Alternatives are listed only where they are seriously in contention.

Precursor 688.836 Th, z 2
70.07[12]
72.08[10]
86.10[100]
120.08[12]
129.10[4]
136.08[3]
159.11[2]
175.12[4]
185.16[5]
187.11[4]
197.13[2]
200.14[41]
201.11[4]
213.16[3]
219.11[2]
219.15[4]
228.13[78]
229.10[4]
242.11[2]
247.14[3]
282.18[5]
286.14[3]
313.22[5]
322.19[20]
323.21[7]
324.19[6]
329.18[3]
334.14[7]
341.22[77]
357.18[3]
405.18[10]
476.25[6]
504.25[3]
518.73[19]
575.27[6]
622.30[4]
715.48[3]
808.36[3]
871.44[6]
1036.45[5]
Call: NLLPMADNADFR (almost certain)
Modifications: none | Chemical formula: C59H93N17O19S | Intensity explained: 83% | Bonds covered: 6 of 11 | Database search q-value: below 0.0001
Fragment ions: {"immonium L/I": 86.10, "b2": 228.13, "b3": 341.22, "a2": 200.14, "y2": 322.19, "y9^2": 518.73, "immonium F": 120.08, "immonium P": 70.07, "int ADF": 334.14, "b3-H2O": 323.21, "y10^2": 575.27, "b3-NH3": 324.19, "a3": 313.22, "y9": 1036.45, "y1": 175.12, "int PM-CO": 201.11, "y5": 622.30, "int PM": 229.10, "y7": 808.36}

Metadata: The sample was sourced from Cryptococcus neoformans VNI. Experimental condition: strain: clinical isolate 2807 (VNI); material: cytoplasmic protein extract of yeast cells; medium: minimal medium. Protein digestion was performed with trypsin. The measurements were made on Q Exactive HF.